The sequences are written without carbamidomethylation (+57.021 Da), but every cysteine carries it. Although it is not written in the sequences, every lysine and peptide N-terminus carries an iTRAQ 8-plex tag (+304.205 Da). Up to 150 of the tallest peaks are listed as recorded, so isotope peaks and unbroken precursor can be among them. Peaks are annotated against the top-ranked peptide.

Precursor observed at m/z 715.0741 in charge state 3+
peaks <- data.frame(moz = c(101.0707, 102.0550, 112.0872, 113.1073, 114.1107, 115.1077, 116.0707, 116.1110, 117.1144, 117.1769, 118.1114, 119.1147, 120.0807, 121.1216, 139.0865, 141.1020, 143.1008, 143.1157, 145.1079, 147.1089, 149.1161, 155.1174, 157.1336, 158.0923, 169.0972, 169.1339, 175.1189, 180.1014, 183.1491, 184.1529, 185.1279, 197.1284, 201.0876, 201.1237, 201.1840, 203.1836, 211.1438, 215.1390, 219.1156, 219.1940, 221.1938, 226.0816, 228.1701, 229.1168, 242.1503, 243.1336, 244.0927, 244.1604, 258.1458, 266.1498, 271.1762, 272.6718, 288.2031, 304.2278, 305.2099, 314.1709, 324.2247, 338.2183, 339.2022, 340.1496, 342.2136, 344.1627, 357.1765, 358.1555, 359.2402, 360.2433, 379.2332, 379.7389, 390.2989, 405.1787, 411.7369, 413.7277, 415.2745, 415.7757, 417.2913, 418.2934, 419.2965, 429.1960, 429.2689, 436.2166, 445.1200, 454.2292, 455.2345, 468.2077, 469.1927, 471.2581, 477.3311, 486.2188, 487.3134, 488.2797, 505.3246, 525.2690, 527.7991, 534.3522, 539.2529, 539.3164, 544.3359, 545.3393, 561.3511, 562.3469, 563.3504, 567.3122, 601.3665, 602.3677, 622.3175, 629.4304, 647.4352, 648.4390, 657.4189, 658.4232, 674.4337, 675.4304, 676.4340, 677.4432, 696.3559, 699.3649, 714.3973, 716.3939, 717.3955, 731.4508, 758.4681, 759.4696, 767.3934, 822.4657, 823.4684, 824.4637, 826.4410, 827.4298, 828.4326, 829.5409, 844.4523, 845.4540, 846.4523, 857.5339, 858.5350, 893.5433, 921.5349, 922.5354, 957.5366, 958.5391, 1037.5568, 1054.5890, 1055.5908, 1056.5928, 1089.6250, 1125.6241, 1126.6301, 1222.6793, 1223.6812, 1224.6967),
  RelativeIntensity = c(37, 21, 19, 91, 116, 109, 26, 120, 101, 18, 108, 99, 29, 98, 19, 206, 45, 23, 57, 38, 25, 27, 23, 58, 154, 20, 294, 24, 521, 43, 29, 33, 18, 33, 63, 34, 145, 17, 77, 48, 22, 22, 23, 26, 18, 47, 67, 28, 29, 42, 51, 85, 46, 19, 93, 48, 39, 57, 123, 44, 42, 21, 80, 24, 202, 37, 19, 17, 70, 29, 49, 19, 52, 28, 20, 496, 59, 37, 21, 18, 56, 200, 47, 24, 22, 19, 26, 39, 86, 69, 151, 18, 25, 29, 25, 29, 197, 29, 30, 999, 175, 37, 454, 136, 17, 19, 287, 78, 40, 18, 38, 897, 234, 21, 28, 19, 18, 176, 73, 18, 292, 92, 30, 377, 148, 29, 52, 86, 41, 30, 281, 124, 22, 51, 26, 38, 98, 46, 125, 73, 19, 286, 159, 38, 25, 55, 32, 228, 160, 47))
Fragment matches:
175.1189 → y1
288.2031 → y2
359.2402 → y3
488.2797 → y4
601.3665 → y5
844.4523 → y7
957.5366 → y8
1054.5890 → y9
527.7991 → y9++
1125.6241 → y10
1222.6793 → y11
418.2934 → b1
505.3246 → b2
562.3469 → b3
675.4304 → b4
822.4657 → b5
921.5349 → b6
1089.6250 → b8
158.0923 → y1-NH3
271.1762 → y2-NH3
342.2136 → y3-NH3
471.2581 → y4-NH3
699.3649 → y6-NH3
826.4410 → y7-H2O
827.4298 → y7-NH3
413.7277 → y7-H2O++
1037.5568 → y9-NH3
487.3134 → b2-H2O
544.3359 → b3-H2O
657.4189 → b4-H2O
758.4681 → b5-CH4SO
857.5339 → b6-CH4SO
390.2989 → a1
477.3311 → a2
534.3522 → a3
647.4352 → a4
893.5433 → a6
141.1020 → internal PA-CO
157.1336 → internal AL-CO
169.0972 → internal PA
169.1339 → internal VP-CO
183.1491 → internal PI-CO
185.1279 → internal AL
197.1284 → internal VP
201.0876 → internal EA
201.1237 → internal DL-CO
211.1438 → internal PI
215.1390 → internal LE-CO
229.1168 → internal DL
242.1503 → internal IQ
243.1336 → internal LE
244.0927 → internal QD
258.1458 → internal SGI
266.1498 → internal PAP
314.1709 → internal LEA
339.2022 → internal PIQ
340.1496 → internal DLE-H2O
344.1627 → internal M(ox)VP
357.1765 → internal IQD
358.1555 → internal DLE
379.2332 → internal PAPI
405.1787 → internal SGIM(ox)
429.1960 → internal DLEA
454.2292 → internal PIQD
486.2188 → internal QDLE
567.3122 → internal PIQDL
622.3175 → internal PAPIQD
696.3559 → internal PIQDLE
101.0707 → immonium Q
102.0550 → immonium E
112.0872 → immonium R-NH3
305.2099 → whole tag
113.1073 → reporter ion
114.1107 → reporter ion
115.1077 → reporter ion
116.1110 → reporter ion
117.1144 → reporter ion
118.1114 → reporter ion
119.1147 → reporter ion
121.1216 → reporter ion
184.1529 → internal PI-CO isotope
360.2433 → y3 isotope
419.2965 → b1 isotope
455.2345 → internal PIQD isotope
545.3393 → b3-H2O isotope
563.3504 → b3 isotope
602.3677 → y5 isotope
648.4390 → a4 isotope
658.4232 → b4-H2O isotope
676.4340 → b4 isotope
677.4432 → b4 2nd isotope
759.4696 → b5-CH4SO isotope
823.4684 → b5 isotope
824.4637 → b5 2nd isotope
828.4326 → y7-NH3 isotope
845.4540 → y7 isotope
846.4523 → y7 2nd isotope
858.5350 → b6-CH4SO isotope
922.5354 → b6 isotope
958.5391 → y8 isotope
1055.5908 → y9 isotope
1056.5928 → y9 2nd isotope
1126.6301 → y10 isotope
1223.6812 → y11 isotope
1224.6967 → y11 2nd isotope
Leading candidate: LSGIM(ox)VPAPIQDLEALR
Certainty: confident, 99%
Modified residues: oxidation on M5
Mass error: -1.0 ppm
Explained intensity: 88%
Bond coverage: 15 of 16
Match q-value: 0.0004
Precursor neutral mass: 2142.200 Da

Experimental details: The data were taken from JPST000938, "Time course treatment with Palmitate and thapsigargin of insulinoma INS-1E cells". This sample is of Rattus rattus origin. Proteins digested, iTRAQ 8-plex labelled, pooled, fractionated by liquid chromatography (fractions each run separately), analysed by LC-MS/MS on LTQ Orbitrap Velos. Experimental condition: material: INS-1E insulinoma cells; strain: INS-1E. Cleavage enzyme: trypsin. Recorded with HCD fragmentation (instrument: LTQ Orbitrap Velos).